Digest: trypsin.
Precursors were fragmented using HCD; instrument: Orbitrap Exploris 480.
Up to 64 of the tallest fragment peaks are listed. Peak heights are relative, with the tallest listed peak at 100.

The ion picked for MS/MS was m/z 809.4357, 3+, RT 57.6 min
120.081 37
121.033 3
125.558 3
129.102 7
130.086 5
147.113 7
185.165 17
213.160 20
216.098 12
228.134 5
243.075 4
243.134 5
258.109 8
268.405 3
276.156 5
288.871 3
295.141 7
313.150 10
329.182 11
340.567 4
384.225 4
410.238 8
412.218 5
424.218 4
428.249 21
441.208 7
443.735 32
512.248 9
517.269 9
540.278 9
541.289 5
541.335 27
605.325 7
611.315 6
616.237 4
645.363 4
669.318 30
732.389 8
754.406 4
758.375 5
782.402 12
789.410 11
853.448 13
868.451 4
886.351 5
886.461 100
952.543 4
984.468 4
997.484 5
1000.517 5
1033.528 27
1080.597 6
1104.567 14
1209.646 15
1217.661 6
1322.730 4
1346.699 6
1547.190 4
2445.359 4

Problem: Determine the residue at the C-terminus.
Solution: Lysine [K].

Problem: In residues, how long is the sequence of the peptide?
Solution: 23 amino acid residues.

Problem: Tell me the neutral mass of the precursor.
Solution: 2425.285 Da, calculated as (m/z − 1.00728) × 3.

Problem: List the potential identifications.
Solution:
* VISQIPSQVQELAFPGSAQAVEK, probability 99%

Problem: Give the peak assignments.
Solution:
- 886.46: y9
- 120.08: imm(F)
- 443.74: y9++
- 669.32: internal-PSQVQE
- 1033.53: y10
- 541.34: b5
- 428.25: b4
- 213.16: b2
- 185.17: a2
- 1209.65: b11
- 1104.57: y11
- 216.10: internal-SQ
- 789.41: y8
- 329.18: internal-ISQ
- 313.15: internal-PSQ
- 540.28: internal-PSQVQ
- 517.27: y10++
- 512.25: internal-PGSAQA
- 258.11: internal-QE
- 410.24: b4-H2O
- 732.39: y7
- 129.10: y1-H2O
- 295.14: internal-PSQ-H2O
- 441.21: internal-PGSAQ
- 147.11: y1
- 1217.66: y12
- 1080.60: b10
- 1346.70: y13
- 276.16: y2
- 412.22: internal-PSQV
- 228.13: internal-QV
- 243.13: internal-EL
- 130.09: y1-NH3
- 868.45: y9-H2O
- 645.36: y6
- 1322.73: b12
- 952.54: b9

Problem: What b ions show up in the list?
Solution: b2, b4, b5, b9, b10, b11 and b12.

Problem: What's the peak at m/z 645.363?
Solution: The ion y6 gives the peak at m/z 645.363; it corresponds to the last 6 residues (AQAVEK), charge 1+.

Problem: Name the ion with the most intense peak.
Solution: m/z 886.461 corresponds to y9, i.e. the last 9 residues (PGSAQAVEK), charge 1+.